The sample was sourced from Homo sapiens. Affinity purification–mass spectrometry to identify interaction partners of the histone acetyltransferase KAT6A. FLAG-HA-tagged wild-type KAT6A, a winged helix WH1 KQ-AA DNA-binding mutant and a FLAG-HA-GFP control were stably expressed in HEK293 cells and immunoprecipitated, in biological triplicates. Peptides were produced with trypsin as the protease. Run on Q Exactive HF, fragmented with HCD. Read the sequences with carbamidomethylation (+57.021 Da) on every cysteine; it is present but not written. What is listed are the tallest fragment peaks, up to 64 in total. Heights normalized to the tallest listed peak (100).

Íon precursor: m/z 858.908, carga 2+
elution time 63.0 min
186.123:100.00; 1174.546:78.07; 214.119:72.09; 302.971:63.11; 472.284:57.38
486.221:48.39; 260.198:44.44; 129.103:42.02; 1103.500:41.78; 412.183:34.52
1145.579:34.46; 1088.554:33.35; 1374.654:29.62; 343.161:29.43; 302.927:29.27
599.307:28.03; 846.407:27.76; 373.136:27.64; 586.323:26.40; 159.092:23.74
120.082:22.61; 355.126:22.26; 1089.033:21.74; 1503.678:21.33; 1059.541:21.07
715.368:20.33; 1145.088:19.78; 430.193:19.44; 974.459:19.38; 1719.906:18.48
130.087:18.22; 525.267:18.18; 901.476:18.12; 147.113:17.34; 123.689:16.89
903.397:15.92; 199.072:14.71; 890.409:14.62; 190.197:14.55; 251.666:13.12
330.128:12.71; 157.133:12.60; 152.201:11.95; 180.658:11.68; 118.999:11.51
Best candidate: NVESIAEQMENPDLK
Match probability: 99%
Runners-up: none
Mods: none
Explained intensity: 55%
Backbone bonds with an ion: 12 of 14
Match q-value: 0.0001
From protein: NAD-dependent protein deacetylase sirtuin-1 (SIRT1, Q96EB6)
Taxon: Homo sapiens
Residues whose order the peaks leave open: N1-V2, P12-D13
Matched peaks:
186.123:100.00 = a2; 1174.546:78.07 = y10; 214.119:72.09 = b2; 302.971:63.11 = ?; 472.284:57.38 = y4
486.221:48.39 = ?; 260.198:44.44 = y2; 129.103:42.02 = y1-H2O; 1103.500:41.78 = y9; 412.183:34.52 = b4-H2O
1145.579:34.46 = ?; 1088.554:33.35 = ?; 1374.654:29.62 = y12; 343.161:29.43 = b3; 302.927:29.27 = ?
599.307:28.03 = ?; 846.407:27.76 = y7; 373.136:27.64 = ?; 586.323:26.40 = y5; 159.092:23.74 = ?
120.082:22.61 = ?; 355.126:22.26 = ?; 1089.033:21.74 = ?; 1503.678:21.33 = y13; 1059.541:21.07 = ?
715.368:20.33 = y6; 1145.088:19.78 = ?; 430.193:19.44 = b4; 974.459:19.38 = y8; 1719.906:18.48 = ?
130.087:18.22 = y1-NH3; 525.267:18.18 = b5-H2O; 901.476:18.12 = ?; 147.113:17.34 = y1; 123.689:16.89 = ?
903.397:15.92 = ?; 199.072:14.71 = ?; 890.409:14.62 = ?; 190.197:14.55 = ?; 251.666:13.12 = ?
330.128:12.71 = ?; 157.133:12.60 = ?; 152.201:11.95 = ?; 180.658:11.68 = ?; 118.999:11.51 = ?